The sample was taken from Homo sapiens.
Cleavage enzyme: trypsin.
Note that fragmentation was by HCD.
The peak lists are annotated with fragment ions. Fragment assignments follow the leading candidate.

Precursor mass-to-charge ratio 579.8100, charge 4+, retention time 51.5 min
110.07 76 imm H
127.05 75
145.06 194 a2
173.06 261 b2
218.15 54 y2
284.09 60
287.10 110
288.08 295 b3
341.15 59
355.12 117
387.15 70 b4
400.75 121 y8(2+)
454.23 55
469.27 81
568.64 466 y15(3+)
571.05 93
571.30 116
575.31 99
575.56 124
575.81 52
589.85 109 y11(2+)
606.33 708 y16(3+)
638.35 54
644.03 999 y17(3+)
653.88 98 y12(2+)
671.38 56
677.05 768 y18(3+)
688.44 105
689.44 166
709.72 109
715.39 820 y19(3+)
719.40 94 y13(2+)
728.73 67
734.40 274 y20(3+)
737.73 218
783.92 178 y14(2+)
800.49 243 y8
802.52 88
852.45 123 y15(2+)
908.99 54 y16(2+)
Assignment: DGN(deam)VLLHEMQIQHPTASLIAK
Confidence: 85%
Other possibilities: DGNVLLHEMQIQHPTASLIAK selected as M+1, probability 15%
The extra dalton could be deamidation or an isotope peak.
Elemental formula: C101H166N28O32S; Error: +7.1 ppm; Intensity explained: 76%; Cleavages seen: 12 of 20; Protein match: T-complex protein 1 subunit zeta (CCT6A, P40227); Taxon: Homo sapiens; Order not fixed by the main ion series: I11-H13, P14-I19, A20-K21